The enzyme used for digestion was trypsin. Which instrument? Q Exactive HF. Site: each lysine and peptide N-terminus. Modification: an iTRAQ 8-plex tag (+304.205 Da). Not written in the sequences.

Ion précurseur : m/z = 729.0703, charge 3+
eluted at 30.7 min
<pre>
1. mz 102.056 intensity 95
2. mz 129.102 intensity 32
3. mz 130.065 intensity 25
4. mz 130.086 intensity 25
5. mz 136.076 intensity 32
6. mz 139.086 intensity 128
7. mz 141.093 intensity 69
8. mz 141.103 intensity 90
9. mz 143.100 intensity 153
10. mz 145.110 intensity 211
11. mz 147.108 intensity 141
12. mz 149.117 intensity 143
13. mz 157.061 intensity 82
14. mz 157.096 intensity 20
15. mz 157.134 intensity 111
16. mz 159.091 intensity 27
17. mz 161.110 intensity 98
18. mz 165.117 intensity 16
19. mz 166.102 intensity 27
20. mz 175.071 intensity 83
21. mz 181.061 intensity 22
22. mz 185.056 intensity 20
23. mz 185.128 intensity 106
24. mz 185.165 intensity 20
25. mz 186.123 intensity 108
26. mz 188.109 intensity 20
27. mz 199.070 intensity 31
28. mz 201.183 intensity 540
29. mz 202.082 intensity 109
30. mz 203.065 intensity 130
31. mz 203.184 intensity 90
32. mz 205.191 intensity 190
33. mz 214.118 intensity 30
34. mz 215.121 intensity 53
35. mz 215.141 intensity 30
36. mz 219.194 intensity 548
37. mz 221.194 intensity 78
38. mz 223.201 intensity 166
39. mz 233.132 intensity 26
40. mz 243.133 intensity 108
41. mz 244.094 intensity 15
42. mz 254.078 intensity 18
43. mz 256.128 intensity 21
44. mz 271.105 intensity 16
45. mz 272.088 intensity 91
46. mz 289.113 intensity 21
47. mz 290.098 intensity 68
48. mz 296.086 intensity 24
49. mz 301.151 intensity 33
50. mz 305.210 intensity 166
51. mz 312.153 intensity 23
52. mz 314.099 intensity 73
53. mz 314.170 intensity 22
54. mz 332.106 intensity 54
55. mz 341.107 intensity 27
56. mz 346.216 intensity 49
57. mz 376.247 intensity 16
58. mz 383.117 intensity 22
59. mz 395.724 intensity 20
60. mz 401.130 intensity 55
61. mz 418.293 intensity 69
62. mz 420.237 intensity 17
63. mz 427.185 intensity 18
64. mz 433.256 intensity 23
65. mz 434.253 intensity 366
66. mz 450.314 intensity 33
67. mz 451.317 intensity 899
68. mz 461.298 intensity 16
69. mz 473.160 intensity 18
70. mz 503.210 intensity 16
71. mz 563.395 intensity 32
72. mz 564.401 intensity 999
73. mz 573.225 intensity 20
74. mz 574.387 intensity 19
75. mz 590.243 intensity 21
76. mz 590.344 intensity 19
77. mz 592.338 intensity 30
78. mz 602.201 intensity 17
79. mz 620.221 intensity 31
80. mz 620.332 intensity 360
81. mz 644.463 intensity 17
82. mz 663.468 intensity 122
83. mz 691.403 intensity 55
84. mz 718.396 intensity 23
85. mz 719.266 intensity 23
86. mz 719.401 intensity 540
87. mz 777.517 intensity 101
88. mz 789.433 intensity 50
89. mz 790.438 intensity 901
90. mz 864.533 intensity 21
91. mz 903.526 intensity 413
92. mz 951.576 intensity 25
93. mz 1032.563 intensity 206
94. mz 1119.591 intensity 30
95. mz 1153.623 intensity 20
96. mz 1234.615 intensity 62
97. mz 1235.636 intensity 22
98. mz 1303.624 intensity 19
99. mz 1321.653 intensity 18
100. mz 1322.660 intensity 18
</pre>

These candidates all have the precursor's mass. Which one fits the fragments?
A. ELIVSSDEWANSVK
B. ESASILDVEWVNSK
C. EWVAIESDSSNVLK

C, namely EWVAIESDSSNVLK.

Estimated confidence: 99%
What each peak is: immonium E at 102.056, internal-SS-H2O at 157.061, internal-AI-CO at 157.134, immonium W at 159.091, internal-SS at 175.071, internal-SD-H2O at 185.056, internal-AI at 185.128, internal-NV-CO at 186.123, internal-SN at 202.082, internal-SD at 203.065, internal-NV at 214.118, internal-IE at 243.133, internal-SSN-H2O at 271.105, internal-SDS-H2O at 272.088, internal-SSN at 289.113, internal-SDS at 290.098, internal-SNV at 301.151, intact tag at 305.210, internal-ESD-H2O at 314.099, internal-AIE at 314.170, internal-ESD at 332.106, b1 at 434.253, y1 at 451.317, y2 at 564.401, a2 at 592.338, b2 at 620.332, y3 at 663.468, a3 at 691.403, b3 at 719.401, y4 at 777.517, b4 at 790.438, b5 at 903.526, y6 at 951.576, b6 at 1032.563, b7 at 1119.591, y8 at 1153.623, b8 at 1234.615, b9 at 1321.653, b9 13C at 1322.660